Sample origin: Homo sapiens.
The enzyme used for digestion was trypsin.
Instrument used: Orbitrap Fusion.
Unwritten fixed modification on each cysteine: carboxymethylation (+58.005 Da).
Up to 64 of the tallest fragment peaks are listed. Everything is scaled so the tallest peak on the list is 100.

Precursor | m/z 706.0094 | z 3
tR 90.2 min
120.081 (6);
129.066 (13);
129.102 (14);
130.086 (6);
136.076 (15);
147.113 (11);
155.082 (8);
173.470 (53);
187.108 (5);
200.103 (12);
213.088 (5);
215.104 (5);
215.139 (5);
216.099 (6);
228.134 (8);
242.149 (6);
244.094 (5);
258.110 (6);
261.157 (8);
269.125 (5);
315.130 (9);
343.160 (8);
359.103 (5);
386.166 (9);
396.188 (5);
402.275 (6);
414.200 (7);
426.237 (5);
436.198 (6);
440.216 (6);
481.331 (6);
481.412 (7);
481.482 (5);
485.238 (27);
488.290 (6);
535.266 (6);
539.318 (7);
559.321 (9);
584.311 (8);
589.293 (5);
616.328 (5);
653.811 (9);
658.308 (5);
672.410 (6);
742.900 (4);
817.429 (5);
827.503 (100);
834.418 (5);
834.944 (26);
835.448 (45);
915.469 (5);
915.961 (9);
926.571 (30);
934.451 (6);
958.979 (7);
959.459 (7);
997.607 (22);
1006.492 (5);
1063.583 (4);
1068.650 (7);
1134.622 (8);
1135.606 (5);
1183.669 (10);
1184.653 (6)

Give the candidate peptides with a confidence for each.
1. AGASCPSGGHVADIYLANINK [99%]

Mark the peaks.
y16 2+ M+1 (835.45), y16 2+ (834.94), Imm-Y (136.08), y1-H2O (129.10), b2 (129.07), b3 (200.10), y1 (147.11), y5 (559.32), y10 (1134.62), y2 (261.16), y18 2+ (958.98), int GAS (216.10), y6 (672.41), int PSGGHV (535.27), y1-NH3 (130.09), y4 (488.29), int PSGGH (436.20), b4-H2O (269.13), y14 2+ (742.90), y9 (1063.58)